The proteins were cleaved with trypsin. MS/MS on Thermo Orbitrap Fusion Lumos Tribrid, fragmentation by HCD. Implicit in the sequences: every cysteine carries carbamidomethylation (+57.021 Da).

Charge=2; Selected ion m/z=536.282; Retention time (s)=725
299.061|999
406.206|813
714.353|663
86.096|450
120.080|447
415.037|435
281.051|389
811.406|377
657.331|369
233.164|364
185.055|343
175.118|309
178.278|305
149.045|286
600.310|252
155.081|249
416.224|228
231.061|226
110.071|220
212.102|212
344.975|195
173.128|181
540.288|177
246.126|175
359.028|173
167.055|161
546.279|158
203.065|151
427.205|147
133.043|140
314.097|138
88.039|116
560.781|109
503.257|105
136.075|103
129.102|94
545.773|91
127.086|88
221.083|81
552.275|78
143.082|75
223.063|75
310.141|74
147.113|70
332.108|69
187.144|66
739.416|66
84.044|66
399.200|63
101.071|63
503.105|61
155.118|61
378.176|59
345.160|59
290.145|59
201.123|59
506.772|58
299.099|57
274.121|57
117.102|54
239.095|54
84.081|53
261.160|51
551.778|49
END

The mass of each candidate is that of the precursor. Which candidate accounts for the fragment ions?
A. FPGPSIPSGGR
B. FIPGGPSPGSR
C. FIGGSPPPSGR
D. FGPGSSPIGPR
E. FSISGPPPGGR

Result: B, FIPGGPSPGSR. b and y ions matched: 2 for A, 9 for B, 5 for C, 1 for D and 1 for E.

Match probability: 99%
Fragment annotation:
86.096 → L/I immonium
120.080 → F immonium
175.118 → y1
212.102 → int(PGG)
233.164 → a2
261.160 → b2
399.200 → y4-NH3
406.206 → y9²⁺
416.224 → y4
503.257 → y5
600.310 → y6
657.331 → y7
714.353 → y8
811.406 → y9